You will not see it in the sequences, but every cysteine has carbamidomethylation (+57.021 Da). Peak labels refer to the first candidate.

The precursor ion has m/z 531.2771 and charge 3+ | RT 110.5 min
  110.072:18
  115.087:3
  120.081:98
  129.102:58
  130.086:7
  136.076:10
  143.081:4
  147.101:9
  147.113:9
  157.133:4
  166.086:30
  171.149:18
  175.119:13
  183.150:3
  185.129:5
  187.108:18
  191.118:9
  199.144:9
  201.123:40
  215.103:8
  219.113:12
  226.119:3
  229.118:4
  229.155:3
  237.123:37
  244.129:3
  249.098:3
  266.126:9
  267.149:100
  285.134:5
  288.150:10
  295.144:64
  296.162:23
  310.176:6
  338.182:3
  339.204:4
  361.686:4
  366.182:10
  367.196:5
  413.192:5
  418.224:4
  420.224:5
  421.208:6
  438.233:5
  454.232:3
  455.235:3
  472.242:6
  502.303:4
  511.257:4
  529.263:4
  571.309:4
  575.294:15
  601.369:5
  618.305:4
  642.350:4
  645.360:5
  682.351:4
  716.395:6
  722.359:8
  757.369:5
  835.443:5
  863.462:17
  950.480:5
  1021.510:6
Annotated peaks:
ion	m/z
immonium H	110.072
immonium F	120.081
y1-H2O	129.102
y1-NH3	130.086
immonium Y	136.076
y1	147.113
a2	201.123
b2	229.118
y4²⁺	288.150
y2	310.176
b3-H2O	339.204
y5²⁺	361.686
int FHQ	413.192
y6²⁺	418.224
y3-H2O	420.224
y3-NH3	421.208
y3	438.233
b4-H2O	454.232
y11³⁺	455.235
b4	472.242
y8²⁺	511.257
b5	571.309
y4	575.294
y10²⁺	618.305
b6	642.350
y11²⁺	682.351
y5	722.359
b7	757.369
y6	835.443
y7	950.480
y8	1021.510
Proposed peptides:
1. DLKDVADLFHQYK (high)
Modified residues: none
Formula: C73H110N18O22
Mass error: +3.3 ppm
Share of listed intensity explained: 45%
Bonds covered: 11 of 12
Neutral mass: 1590.809 Da

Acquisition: Source species: Chlamydomonas reinhardtii. The sample: strain: 21gr (CC-1690, mt+); genotype: wild type; material: cilia. The peptides result from digestion with trypsin. These are HCD spectra acquired on Q Exactive HF.